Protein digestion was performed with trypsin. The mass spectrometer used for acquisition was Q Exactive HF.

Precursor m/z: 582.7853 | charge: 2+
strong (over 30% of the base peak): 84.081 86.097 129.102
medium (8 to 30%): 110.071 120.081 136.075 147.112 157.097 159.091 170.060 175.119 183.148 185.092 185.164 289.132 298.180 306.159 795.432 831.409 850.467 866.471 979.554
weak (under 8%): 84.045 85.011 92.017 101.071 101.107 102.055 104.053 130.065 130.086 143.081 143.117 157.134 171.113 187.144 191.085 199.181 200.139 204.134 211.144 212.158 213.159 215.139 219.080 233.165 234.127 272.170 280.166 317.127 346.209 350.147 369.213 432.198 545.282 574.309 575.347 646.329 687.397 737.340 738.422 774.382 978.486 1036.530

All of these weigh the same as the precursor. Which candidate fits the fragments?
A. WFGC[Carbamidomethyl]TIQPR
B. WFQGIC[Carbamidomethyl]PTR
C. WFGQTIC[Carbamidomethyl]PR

Answer: C (WFGQTIC[Carbamidomethyl]PR).

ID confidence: 0.99
Labelled peaks: 175.119 (y(1)), 272.170 (y(2)), 432.198 (y(3)), 545.282 (y(4)), 646.329 (y(5)), 774.382 (y(6)), 831.409 (y(7)), 978.486 (y(8)), 306.159 (a(2)), 84.045 (Imm-Q-NH3), 86.097 (Imm-L/I), 101.071 (Imm-Q), 120.081 (Imm-F), 159.091 (Imm-W)